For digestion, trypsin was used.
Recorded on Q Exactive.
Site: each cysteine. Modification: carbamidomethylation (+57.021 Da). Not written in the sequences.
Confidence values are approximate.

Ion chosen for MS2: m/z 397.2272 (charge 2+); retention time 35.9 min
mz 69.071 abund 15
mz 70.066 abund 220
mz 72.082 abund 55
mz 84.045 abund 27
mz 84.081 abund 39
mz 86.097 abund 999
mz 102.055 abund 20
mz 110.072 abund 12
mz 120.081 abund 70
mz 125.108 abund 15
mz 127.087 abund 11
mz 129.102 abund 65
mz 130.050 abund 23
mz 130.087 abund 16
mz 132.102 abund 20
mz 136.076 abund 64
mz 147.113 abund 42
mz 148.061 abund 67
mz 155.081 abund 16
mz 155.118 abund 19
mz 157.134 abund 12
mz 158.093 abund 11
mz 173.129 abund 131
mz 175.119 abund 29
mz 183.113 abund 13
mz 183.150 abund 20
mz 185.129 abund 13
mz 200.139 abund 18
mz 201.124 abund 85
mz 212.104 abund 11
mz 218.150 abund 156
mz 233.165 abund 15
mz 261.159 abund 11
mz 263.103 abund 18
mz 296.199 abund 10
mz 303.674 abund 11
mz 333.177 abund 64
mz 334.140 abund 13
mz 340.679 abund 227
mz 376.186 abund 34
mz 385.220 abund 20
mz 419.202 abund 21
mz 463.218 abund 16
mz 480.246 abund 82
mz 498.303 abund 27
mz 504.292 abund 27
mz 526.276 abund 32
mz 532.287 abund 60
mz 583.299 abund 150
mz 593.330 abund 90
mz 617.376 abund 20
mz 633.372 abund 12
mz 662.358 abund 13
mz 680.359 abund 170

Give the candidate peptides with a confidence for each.
LSLFDAK (99%)

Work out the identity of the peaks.
- immonium K-NH3, 84.081
- immonium L/I, 86.097
- immonium F, 120.081
- y1-H2O, 129.102
- y1-NH3, 130.087
- y1, 147.113
- a2, 173.129
- b2-H2O, 183.113
- y2-H2O, 200.139
- b2, 201.124
- y2, 218.150
- internal-LF-CO, 233.165
- internal-LF, 261.159
- internal-FD, 263.103
- b3-H2O, 296.199
- y3, 333.177
- internal-FDA, 334.140
- internal-LFD, 376.186
- y4-NH3, 463.218
- y4, 480.246
- y5, 593.330
- y6, 680.359

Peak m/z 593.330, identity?
Identity of m/z 593.330: y5 - the last 5 residues (LFDAK), charge 1+.

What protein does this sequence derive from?
Endoribonuclease YbeY (ybeY, A0A1B4PUZ8, Burkholderia cepacia), residues 22 to 28; the same sequence is also encoded elsewhere (other genes: 1).

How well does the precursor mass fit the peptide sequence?
From the calculated m/z, 397.2264, an error of +2.1 ppm follows.